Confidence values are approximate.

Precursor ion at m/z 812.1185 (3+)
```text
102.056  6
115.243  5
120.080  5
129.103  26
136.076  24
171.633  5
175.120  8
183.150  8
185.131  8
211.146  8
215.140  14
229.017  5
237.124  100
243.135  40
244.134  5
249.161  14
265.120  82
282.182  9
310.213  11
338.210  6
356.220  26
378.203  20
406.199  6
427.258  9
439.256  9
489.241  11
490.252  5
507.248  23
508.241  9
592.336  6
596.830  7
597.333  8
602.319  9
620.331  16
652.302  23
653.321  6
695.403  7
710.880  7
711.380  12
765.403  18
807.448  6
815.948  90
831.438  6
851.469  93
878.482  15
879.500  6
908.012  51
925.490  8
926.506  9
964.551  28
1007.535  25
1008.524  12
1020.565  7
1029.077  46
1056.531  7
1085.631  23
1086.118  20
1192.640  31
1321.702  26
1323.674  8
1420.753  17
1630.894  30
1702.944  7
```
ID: TYIELIAPIVEGKEIISTGMTR (prob. 99%)
Modified residues: none; Chemical formula: C109H184N26O34S; Explained intensity: 79%; Backbone bonds with an ion: 12 of 21; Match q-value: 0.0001; Source protein: Cobalt-precorrin 3 C17-methyltransferase (SAMN02745219_00950, A0A1M6DKQ3); Location: 31-52; Precursor neutral mass: 2433.334 Da; Order not fixed by the main ion series: T1-Y2, P8-I9, V10-E11, G12-K13, I16-T21
Peak identities: [(102.056, "imm E"), (136.076, "imm Y"), (175.120, "y1"), (183.150, "internal PI-CO"), (185.131, "internal IA"), (211.146, "internal PI"), (215.140, "internal IE-CO"), (237.124, "a2"), (243.135, "internal IE"), (265.120, "b2"), (282.182, "internal IAP"), (310.213, "internal PIV"), (338.210, "internal IEL-H2O"), (356.220, "internal IEL"), (378.203, "b3"), (406.199, "internal YIE"), (427.258, "internal ELIA"), (439.256, "internal PIVE"), (489.241, "b4-H2O"), (507.248, "b4"), (592.336, "a5"), (596.830, "y11^2"), (597.333, "y11^2 iso1"), (602.319, "b5-H2O"), (620.331, "b5"), (710.880, "y13^2"), (711.380, "y13^2 iso1"), (765.403, "y7"), (815.948, "y15^2"), (851.469, "y16^2"), (878.482, "y8"), (908.012, "y17^2"), (964.551, "y18^2"), (1007.535, "y9"), (1020.565, "y19-NH3^2"), (1029.077, "y19^2"), (1192.640, "y11"), (1420.753, "y13"), (1630.894, "y15")]

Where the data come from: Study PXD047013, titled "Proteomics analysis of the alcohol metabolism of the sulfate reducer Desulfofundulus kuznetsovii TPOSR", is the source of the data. Sample origin: Desulfofundulus sp. TPOSR. Sample details: strain: TPOSR (DSM 110707); genome: GCF_011393055.1; material: cells; treatment: lactate (20 mM) as electron donor; time: mid-exponential phase. For digestion, trypsin was used. Tandem mass spectra were obtained on Orbitrap Exploris 480 by means of HCD fragmentation.